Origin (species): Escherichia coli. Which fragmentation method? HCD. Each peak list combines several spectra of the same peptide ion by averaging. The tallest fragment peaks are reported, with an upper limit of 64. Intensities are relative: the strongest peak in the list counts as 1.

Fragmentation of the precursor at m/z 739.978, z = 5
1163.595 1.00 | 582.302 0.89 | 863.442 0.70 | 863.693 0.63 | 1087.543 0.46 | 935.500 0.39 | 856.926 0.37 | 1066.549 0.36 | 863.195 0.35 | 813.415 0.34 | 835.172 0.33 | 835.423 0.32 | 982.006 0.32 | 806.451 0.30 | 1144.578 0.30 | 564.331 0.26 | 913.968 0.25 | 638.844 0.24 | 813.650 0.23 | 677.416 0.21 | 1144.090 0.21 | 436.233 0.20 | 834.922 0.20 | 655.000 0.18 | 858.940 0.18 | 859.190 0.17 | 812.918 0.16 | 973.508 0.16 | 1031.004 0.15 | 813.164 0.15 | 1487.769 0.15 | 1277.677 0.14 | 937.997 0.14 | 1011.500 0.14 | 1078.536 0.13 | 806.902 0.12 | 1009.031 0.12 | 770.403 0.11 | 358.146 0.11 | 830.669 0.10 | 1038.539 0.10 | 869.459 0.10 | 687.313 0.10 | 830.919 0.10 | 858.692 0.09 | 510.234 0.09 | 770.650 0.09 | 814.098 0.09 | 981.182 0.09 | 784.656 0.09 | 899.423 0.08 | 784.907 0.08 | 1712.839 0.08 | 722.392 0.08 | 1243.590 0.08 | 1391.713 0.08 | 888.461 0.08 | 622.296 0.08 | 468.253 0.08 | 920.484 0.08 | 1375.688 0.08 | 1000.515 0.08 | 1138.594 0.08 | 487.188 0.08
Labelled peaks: 436.233 is y3 +NFR | 564.331 is y4 +K | 677.416 is y5 +L | 806.451 is y6 +E | 935.500 is y7 +E | 468.253 is y7^2 | 1066.549 is y8 +M | 1163.595 is y9 +P | 582.302 is y9^2 | 638.844 is y10^2 +L | 1391.713 is y11 +D | 1712.839 is y14 +TGY | 856.926 is y14^2 | 982.006 is y16^2 +HL | 655.000 is y16^3 | 1038.539 is y17^2 +L | 1138.594 is y19^2 +SL | 1087.543 is b29^3 | 858.940 is b16-NH3^2 | 1144.090 is b21-H2O^2 | 358.146 is PME internal | 487.188 is PMEE internal | 1144.578 is b21-H2O^2 M+1
Peptide matches:
1) FVLSN[Deamidated]GHGSMLIYSLLHLTGYDLPMEELKNFR (90%)
Modifications: deamidation on N5
Calculated mass: 3694.8528 Da
Intensity explained: 49%
Backbone bonds with an ion: 13 of 31
Protein: Transketolase 1 (tktA, P27302)
Protein's organism: Escherichia coli
Order not shown by the fragments: F1-Y13, S14-L15, H17-L18, T19-Y21, N30-R32